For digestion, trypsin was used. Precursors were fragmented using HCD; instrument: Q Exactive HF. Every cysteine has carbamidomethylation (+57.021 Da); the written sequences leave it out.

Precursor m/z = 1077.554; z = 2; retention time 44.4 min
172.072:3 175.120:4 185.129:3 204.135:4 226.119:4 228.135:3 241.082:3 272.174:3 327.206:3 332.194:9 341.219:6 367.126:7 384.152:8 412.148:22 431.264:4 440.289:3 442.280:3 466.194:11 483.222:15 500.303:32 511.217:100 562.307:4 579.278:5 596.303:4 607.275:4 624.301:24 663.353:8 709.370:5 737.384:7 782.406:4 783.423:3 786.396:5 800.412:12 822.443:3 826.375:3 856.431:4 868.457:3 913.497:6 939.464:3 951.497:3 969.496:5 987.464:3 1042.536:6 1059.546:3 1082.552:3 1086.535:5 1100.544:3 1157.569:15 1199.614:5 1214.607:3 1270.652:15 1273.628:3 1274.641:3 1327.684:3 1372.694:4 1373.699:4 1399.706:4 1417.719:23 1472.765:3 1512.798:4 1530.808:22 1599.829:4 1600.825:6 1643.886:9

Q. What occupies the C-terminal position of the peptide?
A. Lysine (K).

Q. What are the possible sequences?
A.
1. [Gln->pyro-Glu]-QEGNVILFIDELHTMVGAGK (prob. 99%)

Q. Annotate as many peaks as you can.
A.
- 204.135: y2
- 332.194: y4
- 431.264: y5
- 562.307: y6
- 663.353: y7
- 800.412: y8
- 913.497: y9
- 1042.536: y10
- 1157.569: y11
- 1270.652: y12
- 1417.719: y13
- 709.370: y13^2
- 1530.808: y14
- 1643.886: y15
- 822.443: y15^2
- 241.082: b2
- 412.148: b4
- 511.217: b5
- 624.301: b6
- 737.384: b7
- 782.406: y8-H2O
- 1399.706: y13-H2O
- 1512.798: y14-H2O
- 607.275: b6-NH3
- 384.152: a4
- 483.222: a5
- 596.303: a6
- 172.072: internal GN
- 228.135: internal VGA
- 327.206: internal NVI
- 440.289: internal NVIL

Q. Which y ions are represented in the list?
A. y2, y4, y5, y6, y7, y8, y9, y10, y11, y12, y13, y14 and y15.

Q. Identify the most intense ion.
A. m/z 511.217 is due to b5, that is, the first 5 residues (QEGNV), charge 1+.

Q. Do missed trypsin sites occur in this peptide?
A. It has none.

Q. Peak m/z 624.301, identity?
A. m/z 624.301 corresponds to b6, i.e. the first 6 residues (QEGNVI), charge 1+.